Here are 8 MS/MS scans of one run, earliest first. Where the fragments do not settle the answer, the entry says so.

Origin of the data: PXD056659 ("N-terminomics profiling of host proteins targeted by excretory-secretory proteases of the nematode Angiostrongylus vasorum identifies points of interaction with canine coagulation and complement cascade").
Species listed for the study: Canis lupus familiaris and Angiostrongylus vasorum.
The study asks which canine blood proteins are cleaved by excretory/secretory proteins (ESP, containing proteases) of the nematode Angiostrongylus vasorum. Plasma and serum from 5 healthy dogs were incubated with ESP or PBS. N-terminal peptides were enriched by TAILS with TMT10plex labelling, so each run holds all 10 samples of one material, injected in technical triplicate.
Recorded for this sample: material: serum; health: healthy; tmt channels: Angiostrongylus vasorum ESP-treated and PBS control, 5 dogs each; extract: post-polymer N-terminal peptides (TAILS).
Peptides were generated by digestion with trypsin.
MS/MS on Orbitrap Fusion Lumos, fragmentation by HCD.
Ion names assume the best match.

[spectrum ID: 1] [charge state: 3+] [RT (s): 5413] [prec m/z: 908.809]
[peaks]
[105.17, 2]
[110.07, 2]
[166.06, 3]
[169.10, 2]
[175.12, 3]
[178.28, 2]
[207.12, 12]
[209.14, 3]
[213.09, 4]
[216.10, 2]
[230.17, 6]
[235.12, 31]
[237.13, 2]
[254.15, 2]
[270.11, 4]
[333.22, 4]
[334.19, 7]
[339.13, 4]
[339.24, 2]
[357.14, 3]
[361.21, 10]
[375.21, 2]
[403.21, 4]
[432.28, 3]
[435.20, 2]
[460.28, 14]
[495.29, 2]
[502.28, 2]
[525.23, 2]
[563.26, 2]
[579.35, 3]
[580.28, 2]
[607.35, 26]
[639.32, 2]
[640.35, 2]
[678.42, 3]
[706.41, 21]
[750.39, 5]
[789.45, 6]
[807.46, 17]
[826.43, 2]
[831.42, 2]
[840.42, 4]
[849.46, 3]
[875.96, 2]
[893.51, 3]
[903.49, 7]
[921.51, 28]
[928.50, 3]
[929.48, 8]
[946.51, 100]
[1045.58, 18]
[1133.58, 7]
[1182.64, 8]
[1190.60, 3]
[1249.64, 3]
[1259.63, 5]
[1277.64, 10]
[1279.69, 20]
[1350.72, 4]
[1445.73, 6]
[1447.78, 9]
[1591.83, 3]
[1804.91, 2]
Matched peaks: y1 at 175.12; y4 at 580.28; y6 at 750.39; y7 at 849.46; y8 at 946.51; y9 at 1045.58; y10 at 1182.64; y11 at 1279.69; y11 2+ at 640.35; y12 at 1350.72; y13 at 1447.78; y15 at 1591.83; b1 at 361.21; b2 at 460.28; b3 at 607.35; b4 at 706.41; b5 at 807.46; b6 at 921.51; b8 at 1133.58; b9 at 1190.60; b10 at 1277.64; b12 at 1445.73; b14 2+ at 840.42; y3-NH3 at 435.20; y4-NH3 at 563.26; y8-NH3 at 929.48; b5-H2O at 789.45; b6-H2O at 903.49; b10-H2O at 1259.63; b14-H2O 2+ at 831.42; a1 at 333.22; a2 at 432.28; a3 at 579.35; a4 at 678.42; a6 at 893.51; a10 at 1249.64; internal PA at 169.10; internal PH-CO at 207.12; internal HV-CO at 209.14; internal PD at 213.09; internal TN at 216.10; internal PH at 235.12; internal HV at 237.13; internal PVG at 254.15; internal PDG at 270.11; internal PHV at 334.19; internal PDGS at 357.14; internal PAPH at 403.21; internal PVGIQ at 495.29; internal PAPHV at 502.28; internal PDGSPA at 525.23; immonium H at 110.07; tag ion at 230.17
Candidate: [TMT6plex]-MVFVTNPDGSPAPHVPVGIQNYR
Estimated confidence: 0.99
Modifications: a TMT 6/10/11-plex tag on the N-terminus
Chemical formula: C120[13C]4H191N32[15N]O34S
Theoretical neutral mass: 2723.4056 Da
Measured neutral mass: 2723.405 Da

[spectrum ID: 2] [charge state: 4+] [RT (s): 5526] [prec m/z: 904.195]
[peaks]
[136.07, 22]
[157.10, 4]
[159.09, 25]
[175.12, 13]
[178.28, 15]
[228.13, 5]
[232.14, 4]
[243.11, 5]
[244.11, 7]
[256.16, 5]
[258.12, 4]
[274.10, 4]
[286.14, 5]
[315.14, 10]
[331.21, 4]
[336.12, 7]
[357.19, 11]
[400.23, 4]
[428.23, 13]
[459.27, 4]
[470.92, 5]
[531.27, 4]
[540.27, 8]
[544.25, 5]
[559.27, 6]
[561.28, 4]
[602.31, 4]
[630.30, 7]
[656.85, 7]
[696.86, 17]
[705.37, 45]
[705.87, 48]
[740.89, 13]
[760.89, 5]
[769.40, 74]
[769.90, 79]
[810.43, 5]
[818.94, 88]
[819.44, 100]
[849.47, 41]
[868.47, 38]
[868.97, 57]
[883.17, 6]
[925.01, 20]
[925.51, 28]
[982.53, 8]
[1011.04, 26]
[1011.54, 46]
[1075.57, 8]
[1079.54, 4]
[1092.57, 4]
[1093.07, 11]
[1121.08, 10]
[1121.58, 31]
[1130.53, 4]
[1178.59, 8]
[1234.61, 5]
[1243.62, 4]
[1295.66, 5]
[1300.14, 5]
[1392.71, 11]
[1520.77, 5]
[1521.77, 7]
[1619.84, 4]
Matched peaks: y1 at 175.12; y2 at 232.14; y3 at 331.21; y4 at 459.27; y8 at 849.47; y12 2+ at 656.85; y13 2+ at 705.37; y14 2+ at 740.89; y15 2+ at 769.40; y16 2+ at 818.94; y17 2+ at 868.47; y18 2+ at 925.01; y19 2+ at 982.53; y20 2+ at 1011.04; y21 2+ at 1092.57; y22 2+ at 1121.08; y23 2+ at 1178.59; b3 at 357.19; b4 at 428.23; b5 at 559.27; b6 at 630.30; b11 at 1130.53; y10-NH3 at 1075.57; y12-NH3 at 1295.66; y13-NH3 at 1392.71; y13-NH3 2+ at 696.86; y15-NH3 at 1520.77; y15-NH3 2+ at 760.89; y16-NH3 at 1619.84; y16-NH3 2+ at 810.43; a4 at 400.23; a5 at 531.27; a6 at 602.31; internal VG at 157.10; internal LN at 228.13; internal NQ at 243.11; internal GW at 244.11; internal VVG at 256.16; internal WA at 258.12; internal SAD at 274.10; internal GDL at 286.14; internal GWA at 315.14; internal DGY at 336.12; internal PGYSR at 561.28; immonium Y at 136.07; immonium W at 159.09; y13 2+ 13C at 705.87; y15 2+ 13C at 769.90; y16 2+ 13C at 819.44; y17 2+ 13C at 868.97; y18 2+ 13C at 925.51; y20 2+ 13C at 1011.54; y21 2+ 13C at 1093.07; y15-NH3 13C at 1521.77
Candidate: LGWAMASADLNQDGYGDLVVGAPGYSRPGHVQVGR
Estimated confidence: 0.99
Modifications: none
Chemical formula: C158H241N47O49S
Theoretical neutral mass: 3612.7532 Da
Measured neutral mass: 3612.751 Da

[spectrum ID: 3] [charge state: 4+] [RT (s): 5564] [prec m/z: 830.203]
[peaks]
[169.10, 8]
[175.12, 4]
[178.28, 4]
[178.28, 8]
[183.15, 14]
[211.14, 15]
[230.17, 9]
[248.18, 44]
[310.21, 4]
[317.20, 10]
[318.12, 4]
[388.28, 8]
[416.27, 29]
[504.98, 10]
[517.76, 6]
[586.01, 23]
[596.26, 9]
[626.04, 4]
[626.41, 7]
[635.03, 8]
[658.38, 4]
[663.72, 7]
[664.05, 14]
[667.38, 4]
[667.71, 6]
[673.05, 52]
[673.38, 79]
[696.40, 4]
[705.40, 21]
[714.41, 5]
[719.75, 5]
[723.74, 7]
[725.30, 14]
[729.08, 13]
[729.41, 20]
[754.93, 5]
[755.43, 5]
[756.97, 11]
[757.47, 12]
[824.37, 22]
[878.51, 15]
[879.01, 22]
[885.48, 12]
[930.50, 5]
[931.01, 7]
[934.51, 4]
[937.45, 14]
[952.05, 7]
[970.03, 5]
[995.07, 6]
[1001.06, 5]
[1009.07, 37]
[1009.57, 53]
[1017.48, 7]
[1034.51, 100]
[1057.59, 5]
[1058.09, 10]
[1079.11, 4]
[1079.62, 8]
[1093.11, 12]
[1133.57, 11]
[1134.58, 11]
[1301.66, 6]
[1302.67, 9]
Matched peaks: y1 at 175.12; y4 at 596.26; y5 at 725.30; y6 at 824.37; y7 at 937.45; y8 at 1034.51; y8 2+ at 517.76; y9 at 1133.57; y11 at 1301.66; b8 2+ at 756.97; b8 3+ at 504.98; b10 2+ at 878.51; b10 3+ at 586.01; b11 2+ at 952.05; b11 3+ at 635.03; b12 2+ at 1009.07; b12 3+ at 673.05; b13 2+ at 1057.59; b13 3+ at 705.40; b14 2+ at 1093.11; b14 3+ at 729.08; y2-NH3 at 318.12; y8-NH3 at 1017.48; internal PA at 169.10; internal PL-CO at 183.15; internal PL at 211.14; internal VPL at 310.21; tag ion at 230.17; b12 3+ 13C at 673.38; b14 3+ 13C at 729.41; b8 2+ 13C at 757.47; b10 2+ 13C at 879.01; b12 2+ 13C at 1009.57; b13 2+ 13C at 1058.09; y9 13C at 1134.58; y11 13C at 1302.67
Candidate: [TMT6plex]-Q[Ammonia-loss]AK[TMT6plex]ALSK[TMT6plex]DQDFNPAVPLVENFC[Carbamidomethyl]R
Estimated confidence: 0.60
Other possibilities: [TMT6plex]-QAK[TMT6plex]ALSK[TMT6plex]DQ[Ammonia-loss]DFNPAVPLVENFC[Carbamidomethyl]R 0.05
Too few site-determining ions to place the modification firmly.
Measured neutral mass: 3316.783 Da

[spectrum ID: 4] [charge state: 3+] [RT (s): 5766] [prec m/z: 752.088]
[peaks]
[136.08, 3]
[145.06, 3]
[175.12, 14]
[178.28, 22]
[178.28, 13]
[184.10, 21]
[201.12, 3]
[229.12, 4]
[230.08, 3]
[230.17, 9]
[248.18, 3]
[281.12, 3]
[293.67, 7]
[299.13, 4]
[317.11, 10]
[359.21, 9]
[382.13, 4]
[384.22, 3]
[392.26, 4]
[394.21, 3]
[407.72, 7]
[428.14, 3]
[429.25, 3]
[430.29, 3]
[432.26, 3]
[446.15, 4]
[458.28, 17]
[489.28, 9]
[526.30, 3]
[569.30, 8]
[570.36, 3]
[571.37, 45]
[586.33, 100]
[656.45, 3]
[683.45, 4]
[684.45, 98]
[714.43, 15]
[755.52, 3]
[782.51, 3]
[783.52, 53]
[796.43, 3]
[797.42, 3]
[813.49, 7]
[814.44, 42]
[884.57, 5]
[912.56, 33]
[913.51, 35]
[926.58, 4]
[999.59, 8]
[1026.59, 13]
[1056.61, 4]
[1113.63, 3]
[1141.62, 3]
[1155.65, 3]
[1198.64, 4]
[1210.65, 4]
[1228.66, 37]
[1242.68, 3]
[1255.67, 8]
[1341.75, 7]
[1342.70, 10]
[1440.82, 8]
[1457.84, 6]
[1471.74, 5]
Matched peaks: y1 at 175.12; b1 at 359.21; b3 at 586.33; b4 at 814.44; b4 2+ at 407.72; b5 at 913.51; b6 at 1026.59; b7 at 1113.63; b3-NH3 at 569.30; b4-H2O at 796.43; b4-NH3 at 797.42; tag ion at 230.17
Candidate: [TMT6plex]-ENLK[Succinyl]VLSVK[TMT6plex]FDDMR as its M+2 isotope
Estimated confidence: 0.90
Modifications: a TMT 6/10/11-plex tag on the N-terminus, succinylation on K4 and a TMT 6/10/11-plex tag on K9
Chemical formula: C94[13C]8H168N22[15N]2O30S
Theoretical neutral mass: 2251.2288 Da
Measured neutral mass: 2253.242 Da (M+2 peak)

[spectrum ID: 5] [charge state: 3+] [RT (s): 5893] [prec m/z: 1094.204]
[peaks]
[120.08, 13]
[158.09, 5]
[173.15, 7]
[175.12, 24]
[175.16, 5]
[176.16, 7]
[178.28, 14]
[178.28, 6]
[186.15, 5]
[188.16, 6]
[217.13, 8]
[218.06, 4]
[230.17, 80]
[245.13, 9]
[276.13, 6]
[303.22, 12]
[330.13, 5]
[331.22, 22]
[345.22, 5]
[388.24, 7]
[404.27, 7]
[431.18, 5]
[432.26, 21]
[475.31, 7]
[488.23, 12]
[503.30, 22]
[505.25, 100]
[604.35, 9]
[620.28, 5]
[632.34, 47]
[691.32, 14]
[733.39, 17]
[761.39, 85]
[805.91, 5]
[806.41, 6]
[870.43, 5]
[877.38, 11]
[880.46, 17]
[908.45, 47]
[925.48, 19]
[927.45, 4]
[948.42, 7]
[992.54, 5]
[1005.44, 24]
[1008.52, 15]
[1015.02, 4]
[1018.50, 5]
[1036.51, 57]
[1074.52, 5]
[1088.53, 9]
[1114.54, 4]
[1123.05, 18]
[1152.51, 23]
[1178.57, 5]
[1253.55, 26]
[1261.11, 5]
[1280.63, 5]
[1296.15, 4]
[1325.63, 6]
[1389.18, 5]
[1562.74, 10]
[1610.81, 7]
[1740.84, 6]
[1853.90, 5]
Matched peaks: y1 at 175.12; y3 at 345.22; y4 at 505.25; y5 at 620.28; y6 at 691.32; y8 at 877.38; y9 at 948.42; y10 at 1005.44; y11 at 1152.51; y12 at 1253.55; y13 at 1610.81; y13 2+ at 805.91; y14 2+ at 870.43; y15 at 1853.90; y15 2+ at 927.45; y17 2+ at 1074.52; y18 2+ at 1123.05; b1 at 331.22; b2 at 432.26; b3 at 503.30; b4 at 632.34; b5 at 761.39; b6 at 908.45; b7 at 1036.51; b9 at 1280.63; y1-NH3 at 158.09; y4-NH3 at 488.23; y18-NH3 2+ at 1114.54; y19-NH3 2+ at 1178.57; b7-H2O at 1018.50; a1 at 303.22; a2 at 404.27; a3 at 475.31; a4 at 604.35; a5 at 733.39; a6 at 880.46; a7 at 1008.52; prec-NH3 3+ at 1088.53; internal PF-CO at 217.13; internal C[Carbamidomethyl]G at 218.06; internal PF at 245.13; internal FQ at 276.13; internal AEE at 330.13; internal TAEE at 431.18; internal PFFNEK[TMT6plex] at 992.54; immonium F at 120.08; tag ion at 230.17; y13 2+ 13C at 806.41
Candidate: [TMT6plex]-TTAEEFQPFFNEK[TMT6plex]TFGAGEADC[Carbamidomethyl]GLR
Estimated confidence: 0.99
Modifications: a TMT 6/10/11-plex tag on the N-terminus, a TMT 6/10/11-plex tag on K13 and carbamidomethylation on C22
Chemical formula: C140[13C]8H220N34[15N]2O46S
Theoretical neutral mass: 3279.5912 Da
Measured neutral mass: 3279.590 Da

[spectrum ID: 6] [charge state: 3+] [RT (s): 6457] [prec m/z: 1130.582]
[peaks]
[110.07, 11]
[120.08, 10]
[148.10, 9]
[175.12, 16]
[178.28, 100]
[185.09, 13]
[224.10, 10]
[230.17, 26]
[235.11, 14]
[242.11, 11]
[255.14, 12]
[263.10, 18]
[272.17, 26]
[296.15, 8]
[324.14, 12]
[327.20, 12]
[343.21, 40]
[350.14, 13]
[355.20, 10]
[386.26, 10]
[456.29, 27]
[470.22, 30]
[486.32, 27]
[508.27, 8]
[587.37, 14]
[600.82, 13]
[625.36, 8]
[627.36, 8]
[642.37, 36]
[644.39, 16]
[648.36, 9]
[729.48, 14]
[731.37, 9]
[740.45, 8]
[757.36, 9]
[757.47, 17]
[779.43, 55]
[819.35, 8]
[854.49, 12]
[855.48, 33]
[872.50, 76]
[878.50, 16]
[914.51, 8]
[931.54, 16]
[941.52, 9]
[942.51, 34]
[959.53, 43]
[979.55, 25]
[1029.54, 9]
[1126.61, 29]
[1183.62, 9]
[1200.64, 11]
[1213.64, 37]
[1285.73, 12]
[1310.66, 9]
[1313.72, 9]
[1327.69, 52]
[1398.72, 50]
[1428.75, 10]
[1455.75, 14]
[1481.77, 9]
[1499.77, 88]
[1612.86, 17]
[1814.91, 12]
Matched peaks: y1 at 175.12; y2 at 272.17; y3 at 343.21; y4 at 456.29; y5 at 642.37; y6 at 779.43; y7 at 878.50; y8 at 979.55; y9 at 1126.61; y10 at 1213.64; y11 at 1327.69; y12 at 1398.72; y13 at 1499.77; y14 at 1612.86; y16 at 1814.91; b2 at 486.32; b3 at 587.37; b4 at 644.39; b5 at 757.47; b6 at 872.50; b7 at 959.53; b10 at 1200.64; b10 2+ at 600.82; b11 at 1313.72; b12 at 1428.75; y2-NH3 at 255.14; y11-NH3 at 1310.66; y13-H2O at 1481.77; b4-NH3 at 627.36; b5-NH3 at 740.45; b6-H2O at 854.49; b6-NH3 at 855.48; b7-H2O at 941.52; b7-NH3 at 942.51; b10-NH3 at 1183.62; b11-H2O 2+ at 648.36; a5 at 729.48; a7 at 931.54; a11 at 1285.73; internal SP at 185.09; internal PSG-H2O at 224.10; internal FS at 235.11; internal PSG at 242.11; internal DF at 263.10; internal HW-CO at 296.15; internal HW at 324.14; internal DFS at 350.14; internal PSGI at 355.20; internal PSGID at 470.22; internal HWIA at 508.27; immonium H at 110.07; immonium F at 120.08; tag ion at 230.17
Candidate: QK[TMT6plex]TGLDSPSGIDFSDITANSFTVHWIAPR
Estimated confidence: 0.95
Modifications: a TMT 6/10/11-plex tag on K2
Chemical formula: C149[13C]4H234N39[15N]O47
Theoretical neutral mass: 3388.7255 Da
Measured neutral mass: 3388.724 Da

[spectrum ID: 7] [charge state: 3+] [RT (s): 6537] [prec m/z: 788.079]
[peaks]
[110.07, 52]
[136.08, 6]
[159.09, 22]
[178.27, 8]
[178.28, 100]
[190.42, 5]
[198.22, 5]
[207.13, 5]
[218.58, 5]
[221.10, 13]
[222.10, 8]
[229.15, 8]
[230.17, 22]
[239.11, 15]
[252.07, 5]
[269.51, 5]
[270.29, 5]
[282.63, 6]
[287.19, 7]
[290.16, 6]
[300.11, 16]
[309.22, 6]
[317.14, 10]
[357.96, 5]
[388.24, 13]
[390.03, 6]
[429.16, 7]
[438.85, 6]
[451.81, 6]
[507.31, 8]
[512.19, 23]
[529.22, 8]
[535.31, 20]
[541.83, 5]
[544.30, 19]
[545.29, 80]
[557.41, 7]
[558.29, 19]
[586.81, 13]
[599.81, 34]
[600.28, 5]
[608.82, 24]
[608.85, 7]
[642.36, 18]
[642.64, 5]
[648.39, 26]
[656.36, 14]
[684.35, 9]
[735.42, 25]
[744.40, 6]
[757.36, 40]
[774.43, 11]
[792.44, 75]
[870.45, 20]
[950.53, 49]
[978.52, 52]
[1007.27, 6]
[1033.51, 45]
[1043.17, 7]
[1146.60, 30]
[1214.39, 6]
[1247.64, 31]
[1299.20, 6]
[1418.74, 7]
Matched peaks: y2 at 229.15; y4 at 545.29; y6 at 757.36; y7 at 870.45; y8 at 1033.51; y9 at 1146.60; y10 at 1247.64; b1 at 287.19; b2 at 388.24; b3 at 535.31; b4 at 648.39; b5 at 735.42; b6 at 792.44; b7 at 978.52; b8 2+ at 558.29; b9 2+ at 608.82; y11-NH3 2+ at 684.35; b6-H2O at 774.43; b9-H2O 2+ at 599.81; b10-H2O 2+ at 656.36; a3 at 507.31; a7 at 950.53; internal HT-H2O at 221.10; internal HT at 239.11; internal C[Carbamidomethyl]R at 317.14; internal PDC[Carbamidomethyl]R at 529.22; immonium H at 110.07; immonium Y at 136.08; immonium W at 159.09; tag ion at 230.17
Candidate: [TMT6plex]-GTFLSGWHTIYLPDC[Carbamidomethyl]RPL
Estimated confidence: 0.99
Modifications: a TMT 6/10/11-plex tag on the N-terminus and carbamidomethylation on C15
Chemical formula: C107[13C]4H165N26[15N]O28S
Theoretical neutral mass: 2361.2143 Da
Measured neutral mass: 2361.215 Da

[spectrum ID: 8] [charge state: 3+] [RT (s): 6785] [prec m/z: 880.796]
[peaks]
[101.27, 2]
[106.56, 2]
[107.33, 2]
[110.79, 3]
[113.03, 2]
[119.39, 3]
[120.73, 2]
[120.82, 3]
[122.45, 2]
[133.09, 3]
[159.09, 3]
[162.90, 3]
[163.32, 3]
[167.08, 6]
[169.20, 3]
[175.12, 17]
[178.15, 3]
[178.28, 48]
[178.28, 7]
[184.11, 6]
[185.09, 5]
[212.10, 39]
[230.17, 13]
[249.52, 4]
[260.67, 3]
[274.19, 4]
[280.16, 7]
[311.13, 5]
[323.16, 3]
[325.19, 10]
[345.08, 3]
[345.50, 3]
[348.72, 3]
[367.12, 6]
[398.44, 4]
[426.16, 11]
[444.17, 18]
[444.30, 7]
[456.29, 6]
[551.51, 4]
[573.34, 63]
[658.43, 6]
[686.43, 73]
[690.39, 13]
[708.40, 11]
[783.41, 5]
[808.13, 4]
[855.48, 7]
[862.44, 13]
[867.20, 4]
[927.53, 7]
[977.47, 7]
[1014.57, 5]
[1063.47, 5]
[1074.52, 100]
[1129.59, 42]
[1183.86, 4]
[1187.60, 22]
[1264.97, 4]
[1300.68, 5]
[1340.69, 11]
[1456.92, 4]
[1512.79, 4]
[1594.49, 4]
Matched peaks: y1 at 175.12; y2 at 274.19; y4 at 456.29; y6 at 690.39; y8 at 862.44; y9 at 977.47; y10 at 1074.52; y11 at 1187.60; y12 at 1300.68; b2 at 444.30; b3 at 573.34; b4 at 686.43; b7 at 927.53; b8 at 1014.57; b9 at 1129.59; b11 at 1340.69; a4 at 658.43; internal PN-CO at 184.11; internal PN at 212.10; internal PNI at 325.19; internal PGSSD at 444.17; tag ion at 230.17
Candidate: [TMT6plex]-TLEIPGSSDPNIIPDGDFSS[Dehydrated]LVR
Estimated confidence: 0.80
Other possibilities: [TMT6plex]-TLEIPGSSDPNIIPDGDFS[Dehydrated]SLVR 0.05
Too few site-determining ions to place the modification firmly.
Measured neutral mass: 2639.366 Da